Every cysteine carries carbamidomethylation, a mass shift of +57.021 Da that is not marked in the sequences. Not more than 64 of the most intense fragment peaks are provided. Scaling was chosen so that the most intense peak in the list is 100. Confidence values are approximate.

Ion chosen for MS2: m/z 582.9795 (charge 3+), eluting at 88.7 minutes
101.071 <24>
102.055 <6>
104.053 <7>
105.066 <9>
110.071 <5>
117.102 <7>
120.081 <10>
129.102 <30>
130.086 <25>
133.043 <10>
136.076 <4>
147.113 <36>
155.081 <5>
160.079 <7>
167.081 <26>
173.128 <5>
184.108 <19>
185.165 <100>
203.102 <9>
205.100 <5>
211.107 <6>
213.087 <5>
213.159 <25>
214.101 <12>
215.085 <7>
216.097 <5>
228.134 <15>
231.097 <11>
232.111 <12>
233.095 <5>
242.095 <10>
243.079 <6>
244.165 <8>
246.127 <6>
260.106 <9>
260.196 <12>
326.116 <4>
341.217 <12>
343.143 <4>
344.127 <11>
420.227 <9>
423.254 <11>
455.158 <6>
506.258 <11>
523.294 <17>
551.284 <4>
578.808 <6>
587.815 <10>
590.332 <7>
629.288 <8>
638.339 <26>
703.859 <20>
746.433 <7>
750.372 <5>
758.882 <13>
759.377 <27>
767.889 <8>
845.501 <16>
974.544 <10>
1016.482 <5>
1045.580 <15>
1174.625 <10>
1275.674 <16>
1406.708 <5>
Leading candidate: IVQMTEAEVRGLCIK
How sure: confident, 99%
Close rivals: n/a
Modified residues: only the fixed ones | Chemical formula: C74H131N21O23S2 | Calculated mass: 1745.9168 Da | Explained intensity: 74% | Backbone bonds with an ion: 12 of 14 | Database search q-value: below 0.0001 | Organism: Mus musculus | Order taken from the database: I1-V2, G11-L12
Labelled peaks:
101.071 <24> [imm. Q]
102.055 <6> [imm. E]
104.053 <7> [imm. M]
105.066 <9> [unknown]
110.071 <5> [unknown]
117.102 <7> [unknown]
120.081 <10> [unknown]
129.102 <30> [y1-H2O]
130.086 <25> [y1-NH3]
133.043 <10> [imm. C(cam)]
136.076 <4> [unknown]
147.113 <36> [y1]
155.081 <5> [unknown]
160.079 <7> [unknown]
167.081 <26> [unknown]
173.128 <5> [unknown]
184.108 <19> [unknown]
185.165 <100> [a2]
203.102 <9> [internal-TE-CO]
205.100 <5> [internal-MT-CO]
211.107 <6> [unknown]
213.087 <5> [internal-TE-H2O]
213.159 <25> [b2]
214.101 <12> [unknown]
215.085 <7> [internal-MT-H2O]
216.097 <5> [unknown]
228.134 <15> [internal-VQ]
231.097 <11> [internal-TE]
232.111 <12> [internal-QM-CO]
233.095 <5> [internal-MT]
242.095 <10> [unknown]
243.079 <6> [unknown]
244.165 <8> [unknown]
246.127 <6> [unknown]
260.106 <9> [internal-QM]
260.196 <12> [y2]
326.116 <4> [unknown]
341.217 <12> [b3]
343.143 <4> [unknown]
344.127 <11> [unknown]
420.227 <9> [y3]
423.254 <11> [y7++]
455.158 <6> [unknown]
506.258 <11> [unknown]
523.294 <17> [y9++]
551.284 <4> [unknown]
578.808 <6> [y10-H2O++]
587.815 <10> [y10++]
590.332 <7> [y5]
629.288 <8> [unknown]
638.339 <26> [y11++]
703.859 <20> [y12++]
746.433 <7> [y6]
750.372 <5> [unknown]
758.882 <13> [y13-H2O++]
759.377 <27> [y13-NH3++]
767.889 <8> [y13++]
845.501 <16> [y7]
974.544 <10> [y8]
1016.482 <5> [unknown]
1045.580 <15> [y9]
1174.625 <10> [y10]
1275.674 <16> [y11]
1406.708 <5> [y12]

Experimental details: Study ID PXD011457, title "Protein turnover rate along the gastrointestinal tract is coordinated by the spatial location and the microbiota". Taxon: Mus musculus. Digestion was done with trypsin. Fragmentation by HCD.